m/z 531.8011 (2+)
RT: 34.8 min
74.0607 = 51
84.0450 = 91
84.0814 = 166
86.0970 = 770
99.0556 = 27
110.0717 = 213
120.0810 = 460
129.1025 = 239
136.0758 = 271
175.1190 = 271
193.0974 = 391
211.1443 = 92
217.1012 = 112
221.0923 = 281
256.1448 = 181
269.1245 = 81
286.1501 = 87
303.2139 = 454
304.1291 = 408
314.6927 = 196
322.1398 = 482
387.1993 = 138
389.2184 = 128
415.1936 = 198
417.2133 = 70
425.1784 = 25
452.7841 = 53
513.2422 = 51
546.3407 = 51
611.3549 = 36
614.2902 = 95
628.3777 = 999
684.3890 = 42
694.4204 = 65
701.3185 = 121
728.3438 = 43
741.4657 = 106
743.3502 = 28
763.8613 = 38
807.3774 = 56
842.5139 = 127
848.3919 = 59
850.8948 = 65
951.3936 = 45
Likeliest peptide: GYTIPIDKR [0.50] / GYTIPLDKR [0.50]
Measured neutral mass: 1061.588 Da
Fragment annotation (best match): y5 at 628.3777 | imm L/I at 86.0970 | b3 at 322.1398 | y2 at 303.2139 | b3-H2O at 304.1291 | a2 at 193.0974 | b2 at 221.0923 | imm Y at 136.0758 | y1 at 175.1190 | y5++ at 314.6927 | imm K-NH3 at 84.0814 | y7 at 842.5139 | y6 at 741.4657 | internal IP at 211.1443 | b4-H2O at 417.2133 | imm T at 74.0607 | y5-NH3 at 611.3549

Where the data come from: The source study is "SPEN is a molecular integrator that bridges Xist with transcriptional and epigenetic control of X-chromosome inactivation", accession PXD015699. Organism: Mus musculus. The protein sample was treated with trypsin for digestion. Fragmentation was carried out by HCD, with Q Exactive HF-X as the instrument.